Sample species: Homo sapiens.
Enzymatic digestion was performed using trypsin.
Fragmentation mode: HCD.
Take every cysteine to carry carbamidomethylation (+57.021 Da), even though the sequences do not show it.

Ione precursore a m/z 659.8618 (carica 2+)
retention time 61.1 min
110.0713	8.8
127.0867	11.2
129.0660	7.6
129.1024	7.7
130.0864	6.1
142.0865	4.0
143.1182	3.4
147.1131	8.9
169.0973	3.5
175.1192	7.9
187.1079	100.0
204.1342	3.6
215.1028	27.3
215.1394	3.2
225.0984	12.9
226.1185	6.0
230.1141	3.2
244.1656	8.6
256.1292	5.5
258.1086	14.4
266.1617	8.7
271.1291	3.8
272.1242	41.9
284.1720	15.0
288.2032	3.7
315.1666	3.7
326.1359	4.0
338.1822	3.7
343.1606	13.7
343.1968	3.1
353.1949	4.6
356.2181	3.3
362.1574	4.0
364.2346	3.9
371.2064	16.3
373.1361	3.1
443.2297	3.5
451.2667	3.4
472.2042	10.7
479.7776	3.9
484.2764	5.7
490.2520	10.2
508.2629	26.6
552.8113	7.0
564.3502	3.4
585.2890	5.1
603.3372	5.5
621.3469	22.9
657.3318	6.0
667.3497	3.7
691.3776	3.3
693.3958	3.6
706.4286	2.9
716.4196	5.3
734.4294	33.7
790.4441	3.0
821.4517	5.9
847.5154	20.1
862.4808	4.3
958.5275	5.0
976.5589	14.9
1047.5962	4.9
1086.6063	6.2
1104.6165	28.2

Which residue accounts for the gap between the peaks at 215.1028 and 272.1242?
The separation is 57.0214, consistent with glycine (G) at residue mass 57.0215.

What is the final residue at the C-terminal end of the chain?
Lysine, written K.

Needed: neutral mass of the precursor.
It is 1317.709 Da, since (m/z − 1.00728) × 2 gives that value.

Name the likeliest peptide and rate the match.
* DVGAQ(+0.98)ILLHSHK	almost certain, 99%

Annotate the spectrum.
y1 at 147.1131, y2 at 284.1720, y3 at 371.2064, y4 at 508.2629, y5 at 621.3469, y6 at 734.4294, y7 at 847.5154, y8 at 976.5589, y9 at 1047.5962, y10 at 1104.6165, y10++ at 552.8113, b2 at 215.1028, b3 at 272.1242, b4 at 343.1606, b5 at 472.2042, b6 at 585.2890, y1-H2O at 129.1024, y1-NH3 at 130.0864, y2-H2O at 266.1617, y3-H2O at 353.1949, y4-H2O at 490.2520, y5-H2O at 603.3372, y6-H2O at 716.4196, y8-H2O++ at 479.7776, y10-H2O at 1086.6063, a2 at 187.1079, a4 at 315.1666, int. GA at 129.0660, int. HS at 225.0984, int. GAQ(+0.98) at 258.1086, int. LHS at 338.1822, int. Q(+0.98)IL at 356.2181, int. HSH at 362.1574, int. LLH at 364.2346, int. LLHS at 451.2667, immonium H at 110.0713

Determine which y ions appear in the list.
y1, y2, y3, y4, y5, y6, y7, y8, y9 and y10.

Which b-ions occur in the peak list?
b2, b3, b4, b5 and b6.